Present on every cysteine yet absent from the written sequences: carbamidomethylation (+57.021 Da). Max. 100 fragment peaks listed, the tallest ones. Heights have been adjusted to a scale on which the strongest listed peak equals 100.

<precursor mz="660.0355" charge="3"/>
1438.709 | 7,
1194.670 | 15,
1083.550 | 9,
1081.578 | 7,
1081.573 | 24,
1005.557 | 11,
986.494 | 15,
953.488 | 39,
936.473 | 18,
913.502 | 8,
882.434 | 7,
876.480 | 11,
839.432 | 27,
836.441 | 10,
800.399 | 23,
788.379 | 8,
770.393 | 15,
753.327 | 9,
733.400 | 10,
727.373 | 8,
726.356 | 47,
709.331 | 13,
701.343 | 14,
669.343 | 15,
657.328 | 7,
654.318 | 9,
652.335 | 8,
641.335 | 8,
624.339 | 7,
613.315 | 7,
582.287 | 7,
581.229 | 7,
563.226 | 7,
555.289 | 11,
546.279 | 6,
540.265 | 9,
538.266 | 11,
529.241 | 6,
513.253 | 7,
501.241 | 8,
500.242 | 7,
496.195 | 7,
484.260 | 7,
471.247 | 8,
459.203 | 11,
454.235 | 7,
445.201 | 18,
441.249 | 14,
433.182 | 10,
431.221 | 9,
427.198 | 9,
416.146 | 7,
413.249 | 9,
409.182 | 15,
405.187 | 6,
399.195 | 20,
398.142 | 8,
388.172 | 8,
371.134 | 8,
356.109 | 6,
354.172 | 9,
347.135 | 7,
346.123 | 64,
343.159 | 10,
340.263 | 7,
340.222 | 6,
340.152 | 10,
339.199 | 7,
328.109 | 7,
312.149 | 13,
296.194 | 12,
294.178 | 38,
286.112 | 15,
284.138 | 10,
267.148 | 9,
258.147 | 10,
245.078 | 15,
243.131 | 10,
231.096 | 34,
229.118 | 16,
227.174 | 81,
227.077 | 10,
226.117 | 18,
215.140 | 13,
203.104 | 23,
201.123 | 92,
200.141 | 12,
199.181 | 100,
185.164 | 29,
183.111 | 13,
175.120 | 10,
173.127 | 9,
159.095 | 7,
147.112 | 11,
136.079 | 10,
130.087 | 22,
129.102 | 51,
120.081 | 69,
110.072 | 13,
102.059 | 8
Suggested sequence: ILLVTEDLKNIGNNFFK, 99%
Mods: none
Molecular formula: C92H148N22O26
Precursor mass error: -4.5 ppm
Explained intensity: 46%
Bond coverage: 14 of 16
Species: Oryctolagus cuniculus
Order not fixed by the main ion series: E6-D7
Matched peaks:
  120.081 Imm-F
  129.102 y1-H2O
  130.087 y1-NH3
  147.112 y1
  199.181 a2
  227.174 b2
  286.112 internal GNN
  294.178 y2
  340.263 b3
  346.123 internal TED
  399.195 internal NIGN
  413.249 internal KNIG
  433.182 internal GNNF
  441.249 y3
  538.266 y4-NH3
  555.289 y4
  669.343 y5
  709.331 y6-NH3
  726.356 y6
  770.393 y13^2
  839.432 y7
  876.480 y15^2
  936.473 y8-NH3
  953.488 y8
  1081.578 y9
  1194.670 y10
  1438.709 y12

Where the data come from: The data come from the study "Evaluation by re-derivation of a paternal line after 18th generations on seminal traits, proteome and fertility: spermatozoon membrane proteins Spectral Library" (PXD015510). organism=Oryctolagus cuniculus cuniculus. Sample conditions: strain: paternal line R; material: spermatozoa. The digest was prepared with trypsin. The spectra were recorded on TripleTOF 5600.